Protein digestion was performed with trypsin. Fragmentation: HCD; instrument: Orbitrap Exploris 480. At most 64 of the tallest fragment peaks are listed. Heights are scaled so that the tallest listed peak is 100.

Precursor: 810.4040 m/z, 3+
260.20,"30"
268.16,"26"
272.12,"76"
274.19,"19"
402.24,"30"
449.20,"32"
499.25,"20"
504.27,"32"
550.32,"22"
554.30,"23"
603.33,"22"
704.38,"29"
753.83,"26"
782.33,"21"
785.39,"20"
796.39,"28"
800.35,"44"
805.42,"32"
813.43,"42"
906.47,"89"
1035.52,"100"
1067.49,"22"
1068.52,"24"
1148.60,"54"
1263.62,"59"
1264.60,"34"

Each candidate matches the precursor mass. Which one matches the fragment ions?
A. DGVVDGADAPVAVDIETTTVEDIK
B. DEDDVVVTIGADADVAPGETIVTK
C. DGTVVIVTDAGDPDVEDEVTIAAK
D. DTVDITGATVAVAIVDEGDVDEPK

The answer is A. How many b and y ions does each candidate match? 12 for A, 0 for B, 0 for C and 0 for D.

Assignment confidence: 0.99
Fragment ions:
- 260.20: y2
- 268.16: internal-APV
- 272.12: b3
- 504.27: y4
- 603.33: y5
- 704.38: y6
- 782.33: b9-H2O
- 800.35: b9
- 805.42: y7
- 906.47: y8
- 1035.52: y9
- 1067.49: b12
- 1148.60: y10
- 1263.62: y11